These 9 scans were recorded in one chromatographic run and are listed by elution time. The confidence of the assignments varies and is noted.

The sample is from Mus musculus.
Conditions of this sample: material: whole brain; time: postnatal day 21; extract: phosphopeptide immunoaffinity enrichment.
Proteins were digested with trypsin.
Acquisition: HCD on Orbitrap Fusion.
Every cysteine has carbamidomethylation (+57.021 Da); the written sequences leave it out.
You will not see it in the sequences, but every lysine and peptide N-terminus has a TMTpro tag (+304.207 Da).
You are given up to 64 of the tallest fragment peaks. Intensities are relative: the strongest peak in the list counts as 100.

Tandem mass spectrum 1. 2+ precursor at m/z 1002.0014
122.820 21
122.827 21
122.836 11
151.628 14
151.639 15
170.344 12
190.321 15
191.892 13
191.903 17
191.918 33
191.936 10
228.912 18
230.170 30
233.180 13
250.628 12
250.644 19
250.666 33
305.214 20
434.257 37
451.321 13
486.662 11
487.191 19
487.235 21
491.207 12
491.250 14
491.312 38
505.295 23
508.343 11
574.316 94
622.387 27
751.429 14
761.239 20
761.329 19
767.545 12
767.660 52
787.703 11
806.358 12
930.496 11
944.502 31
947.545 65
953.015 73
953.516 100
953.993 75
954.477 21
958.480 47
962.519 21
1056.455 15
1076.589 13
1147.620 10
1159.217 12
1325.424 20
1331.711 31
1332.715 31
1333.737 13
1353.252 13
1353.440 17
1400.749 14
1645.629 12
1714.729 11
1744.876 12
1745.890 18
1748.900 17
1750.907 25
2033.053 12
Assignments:
  953.516 prec-H3PO4^2+ isotope
  574.316 y_8^2+
  953.015 prec-H3PO4^2+
  947.545 y_6
  958.480 b_7-H3PO4
  491.312 y_2-NH3
  434.257 b_1
  1332.715 y_10 isotope
  1331.711 y_10
  622.387 y_3
  505.295 b_2
  305.214 intact tag
  1056.455 b_7
  751.429 y_4
  1400.749 y_11-H3PO4
  451.321 y_1
  1076.589 y_7
  508.343 y_2
  1147.620 y_8
Match: EAS[Phospho]PSAEPVENGK
Posterior probability: 98%
Alternatives: none in contention

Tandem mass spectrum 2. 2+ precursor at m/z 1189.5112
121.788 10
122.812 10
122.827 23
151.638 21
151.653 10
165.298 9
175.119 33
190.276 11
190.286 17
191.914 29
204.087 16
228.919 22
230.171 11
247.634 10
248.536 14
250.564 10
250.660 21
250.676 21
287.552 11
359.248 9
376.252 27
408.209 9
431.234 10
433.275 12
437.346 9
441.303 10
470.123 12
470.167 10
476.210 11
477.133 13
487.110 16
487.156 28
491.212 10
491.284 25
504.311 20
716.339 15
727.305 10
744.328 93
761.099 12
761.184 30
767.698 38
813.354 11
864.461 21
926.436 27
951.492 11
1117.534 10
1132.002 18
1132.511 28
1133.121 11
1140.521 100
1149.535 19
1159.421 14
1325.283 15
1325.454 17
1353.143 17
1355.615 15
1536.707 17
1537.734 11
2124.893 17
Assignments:
  1140.521 prec-H3PO4^2+
  744.328 y_7
  175.119 y_1
  926.436 y_9-H3PO4
  376.252 b_1
  864.461 b_6
  504.311 b_3
  1536.707 b_12-H3PO4
  433.275 b_2
  813.354 y_8-H3PO4
  476.210 y_4
  951.492 b_7
  727.305 y_7-NH3
Match: AGATCVSQCDLS[Phospho]PGNGEDR
Posterior probability: 99%
Alternatives: none in contention

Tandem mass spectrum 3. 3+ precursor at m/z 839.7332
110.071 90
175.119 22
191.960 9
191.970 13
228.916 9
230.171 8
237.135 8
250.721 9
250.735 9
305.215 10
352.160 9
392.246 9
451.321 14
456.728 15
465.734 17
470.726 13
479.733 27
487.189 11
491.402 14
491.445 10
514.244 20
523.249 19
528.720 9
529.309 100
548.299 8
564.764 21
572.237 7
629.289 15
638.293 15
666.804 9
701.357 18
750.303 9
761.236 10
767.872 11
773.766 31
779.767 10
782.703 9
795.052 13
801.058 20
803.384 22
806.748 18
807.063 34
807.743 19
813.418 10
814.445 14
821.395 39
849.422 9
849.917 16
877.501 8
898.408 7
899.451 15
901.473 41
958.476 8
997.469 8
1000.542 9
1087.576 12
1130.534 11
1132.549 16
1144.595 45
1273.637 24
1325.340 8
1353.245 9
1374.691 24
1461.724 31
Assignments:
  529.309 y_5
  110.071 immonium H
  1144.595 y_12
  901.473 y_9
  821.395 b_6-H3PO4
  807.063 prec-H3PO4^3+
  1461.724 y_15
  479.733 b_7-H3PO4^2+
  1374.691 y_14
  1273.637 y_13
  175.119 y_1
  523.249 b_8-H3PO4^2+
  701.357 y_7
  638.293 b_10-H3PO4^2+
  814.445 y_8
  1087.576 y_11
  305.215 intact tag
  666.804 b_11-H3PO4^2+
  392.246 b_1
  750.303 b_12-H2O^2+
  1000.542 y_10
  528.720 b_7^2+
  548.299 b_3-H3PO4
  572.237 b_8^2+
Match: SS[Phospho]SGSEHSTEGSVSLGDGPLSR
Posterior probability: 35%
Alternatives: SSS[Phospho]GSEHSTEGSVSLGDGPLSR, 25%; SSSGS[Phospho]EHSTEGSVSLGDGPLSR, 20%; S[Phospho]SSGSEHSTEGSVSLGDGPLSR, 10%
The doubt is over which residue is modified.

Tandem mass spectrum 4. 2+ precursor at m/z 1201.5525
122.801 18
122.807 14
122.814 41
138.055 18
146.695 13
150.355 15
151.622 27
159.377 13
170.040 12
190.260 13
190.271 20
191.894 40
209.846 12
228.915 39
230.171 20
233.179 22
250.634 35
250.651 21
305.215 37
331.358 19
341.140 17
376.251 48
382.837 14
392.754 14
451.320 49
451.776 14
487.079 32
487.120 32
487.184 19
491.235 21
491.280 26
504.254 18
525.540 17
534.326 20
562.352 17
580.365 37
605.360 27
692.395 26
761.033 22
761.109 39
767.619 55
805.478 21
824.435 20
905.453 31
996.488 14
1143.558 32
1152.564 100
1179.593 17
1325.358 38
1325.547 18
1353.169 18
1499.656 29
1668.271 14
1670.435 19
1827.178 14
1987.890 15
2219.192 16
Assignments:
  1152.564 prec-H3PO4^2+
  451.320 y_1
  376.251 b_1
  305.215 intact tag
  580.365 y_2
  1499.656 y_11-H3PO4
  605.360 b_4
  692.395 b_5
  805.478 b_6
  824.435 y_4
  534.326 b_3
  1179.593 b_10-H3PO4
  562.352 y_2-H2O
  996.488 y_6
Match: AASASIS[Phospho]SMSEGDEDEK
Posterior probability: 35%
Alternatives: AASASISS[Phospho]MSEGDEDEK, 35%; AASASISSMS[Phospho]EGDEDEK, 30%
The doubt is over which residue is modified.

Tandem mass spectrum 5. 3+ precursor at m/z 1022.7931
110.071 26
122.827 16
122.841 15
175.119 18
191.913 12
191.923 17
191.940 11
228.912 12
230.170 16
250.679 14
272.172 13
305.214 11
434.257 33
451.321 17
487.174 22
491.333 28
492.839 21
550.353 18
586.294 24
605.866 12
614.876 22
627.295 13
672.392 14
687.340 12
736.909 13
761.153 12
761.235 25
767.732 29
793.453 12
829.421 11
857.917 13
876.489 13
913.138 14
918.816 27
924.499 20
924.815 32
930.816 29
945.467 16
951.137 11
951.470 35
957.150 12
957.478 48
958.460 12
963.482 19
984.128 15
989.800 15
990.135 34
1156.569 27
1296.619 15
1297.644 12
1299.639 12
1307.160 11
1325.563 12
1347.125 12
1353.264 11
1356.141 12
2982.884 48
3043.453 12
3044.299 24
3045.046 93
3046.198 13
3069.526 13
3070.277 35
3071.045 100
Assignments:
  990.135 prec-H3PO4^3+
  1156.569 y_12
  110.071 immonium H
  586.294 y_6
  175.119 y_1
  1296.619 y_14-H3PO4
  627.295 b_8^2+
  958.460 y_10
  687.340 y_7
  305.214 intact tag
  829.421 y_9
Match: TS[Phospho]SVVEEHFQGSAS[Phospho]PTEAATPAAGDR
Posterior probability: 35%
Alternatives: TSS[Phospho]VVEEHFQGSAS[Phospho]PTEAATPAAGDR, 30%; T[Phospho]SSVVEEHFQGSAS[Phospho]PTEAATPAAGDR, 15%
The doubt is over which residue is modified.

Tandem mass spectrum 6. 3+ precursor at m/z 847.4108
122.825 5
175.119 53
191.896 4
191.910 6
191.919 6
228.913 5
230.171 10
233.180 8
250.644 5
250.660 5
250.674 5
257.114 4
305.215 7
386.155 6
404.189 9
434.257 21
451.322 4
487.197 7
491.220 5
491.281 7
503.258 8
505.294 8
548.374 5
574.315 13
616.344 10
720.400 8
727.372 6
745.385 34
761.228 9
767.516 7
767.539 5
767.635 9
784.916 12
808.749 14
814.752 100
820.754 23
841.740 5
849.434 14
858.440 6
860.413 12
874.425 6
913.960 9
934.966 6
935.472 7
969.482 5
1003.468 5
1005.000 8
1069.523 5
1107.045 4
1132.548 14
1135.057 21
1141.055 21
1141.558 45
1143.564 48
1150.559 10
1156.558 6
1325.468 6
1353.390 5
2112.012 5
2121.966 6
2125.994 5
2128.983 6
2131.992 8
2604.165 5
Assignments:
  814.752 prec-H3PO4^3+
  175.119 y_1
  745.385 y_6
  434.257 b_1
  849.434 y_11^2+
  574.315 b_3-H3PO4
  860.413 y_7
  784.916 y_10^2+
  616.344 y_5
  913.960 b_11-H3PO4^2+
  404.189 y_3
  505.294 b_2
  720.400 y_9^2+
  1005.000 y_15-H3PO4^2+
  503.258 y_4
  935.472 y_13^2+ isotope
  305.215 intact tag
  727.372 y_6-H2O
  934.966 y_13^2+
  874.425 b_6-H3PO4
  1003.468 b_7-H3PO4
  841.740 prec-NH3^3+
  969.482 y_14-H3PO4^2+
Match: EAS[Phospho]GNEEFKDEIVNDR
Posterior probability: 99%
Alternatives: none in contention

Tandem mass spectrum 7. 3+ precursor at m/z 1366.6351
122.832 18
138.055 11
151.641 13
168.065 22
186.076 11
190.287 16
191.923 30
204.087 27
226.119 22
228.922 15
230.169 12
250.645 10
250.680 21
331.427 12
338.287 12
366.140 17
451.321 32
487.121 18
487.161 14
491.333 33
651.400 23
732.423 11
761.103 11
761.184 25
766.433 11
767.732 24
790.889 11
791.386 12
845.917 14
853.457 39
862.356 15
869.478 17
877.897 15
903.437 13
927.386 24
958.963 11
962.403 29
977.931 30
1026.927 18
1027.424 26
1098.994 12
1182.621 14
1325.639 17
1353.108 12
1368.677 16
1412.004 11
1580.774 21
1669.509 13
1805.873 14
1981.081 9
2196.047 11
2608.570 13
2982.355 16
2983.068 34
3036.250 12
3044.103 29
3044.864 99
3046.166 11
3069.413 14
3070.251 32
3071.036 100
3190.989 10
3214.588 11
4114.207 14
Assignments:
  853.457 y_5
  451.321 y_1
  651.400 y_3
  1580.774 y_12
  869.478 b_5
  1368.677 y_10
  1805.873 y_14
  1182.621 y_8
  845.917 y_13-H2O^2+
  903.437 y_14^2+
  791.386 y_12^2+ isotope
  766.433 y_4
  790.889 y_12^2+
  958.963 y_15-NH3^2+
  732.423 b_4
Match: LQGEHS[Phospho]QNGEEEEAEIQPQPDGEESISDAEK
Posterior probability: 90%
Alternatives: none in contention

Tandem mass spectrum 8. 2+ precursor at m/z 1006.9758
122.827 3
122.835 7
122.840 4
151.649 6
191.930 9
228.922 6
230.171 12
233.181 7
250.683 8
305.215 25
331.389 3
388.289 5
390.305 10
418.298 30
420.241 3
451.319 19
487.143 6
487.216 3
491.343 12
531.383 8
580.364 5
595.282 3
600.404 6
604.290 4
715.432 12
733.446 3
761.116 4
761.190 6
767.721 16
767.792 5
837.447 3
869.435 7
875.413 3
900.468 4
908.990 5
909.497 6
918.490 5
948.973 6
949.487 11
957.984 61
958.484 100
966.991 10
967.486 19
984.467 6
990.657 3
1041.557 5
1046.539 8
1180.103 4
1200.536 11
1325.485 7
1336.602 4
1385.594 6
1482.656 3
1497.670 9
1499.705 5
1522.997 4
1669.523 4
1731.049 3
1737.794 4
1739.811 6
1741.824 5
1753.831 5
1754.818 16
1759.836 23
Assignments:
  958.484 prec-H3PO4^2+ isotope
  957.984 prec-H3PO4^2+
  418.298 b_1
  305.215 intact tag
  451.319 y_1
  715.432 b_4-H3PO4
  1200.536 y_7
  390.305 a_1
  1497.670 y_10-H3PO4
  1046.539 b_7-H3PO4
  531.383 b_2
  869.435 y_4
  600.404 b_3-H3PO4
  984.467 y_5
  580.364 y_2
Match: ILS[Phospho]DSEDCEEK
Posterior probability: 98%
Alternatives: none in contention

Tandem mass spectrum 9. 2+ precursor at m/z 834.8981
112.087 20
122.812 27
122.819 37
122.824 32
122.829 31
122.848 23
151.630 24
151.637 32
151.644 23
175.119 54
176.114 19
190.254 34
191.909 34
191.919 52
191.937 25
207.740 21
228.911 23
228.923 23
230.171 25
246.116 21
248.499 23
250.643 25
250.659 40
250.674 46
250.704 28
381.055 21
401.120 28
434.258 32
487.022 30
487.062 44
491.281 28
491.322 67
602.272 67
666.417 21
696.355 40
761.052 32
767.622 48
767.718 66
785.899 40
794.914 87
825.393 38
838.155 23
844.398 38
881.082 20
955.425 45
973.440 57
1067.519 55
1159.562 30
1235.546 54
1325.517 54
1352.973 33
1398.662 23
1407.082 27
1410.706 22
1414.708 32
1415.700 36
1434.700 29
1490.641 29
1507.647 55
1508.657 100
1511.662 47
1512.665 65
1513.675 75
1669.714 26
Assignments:
  602.272 y_4
  973.440 y_7
  1067.519 b_6
  1235.546 y_9
  175.119 y_1
  955.425 y_7-H2O
  785.899 prec-H3PO4^2+
  696.355 b_3
  844.398 y_6
  825.393 b_4
  434.258 b_1
  401.120 y_2-NH3
  112.087 immonium R-NH3
Match: EFDEIELAY[Phospho]R
Posterior probability: 99%
Alternatives: none in contention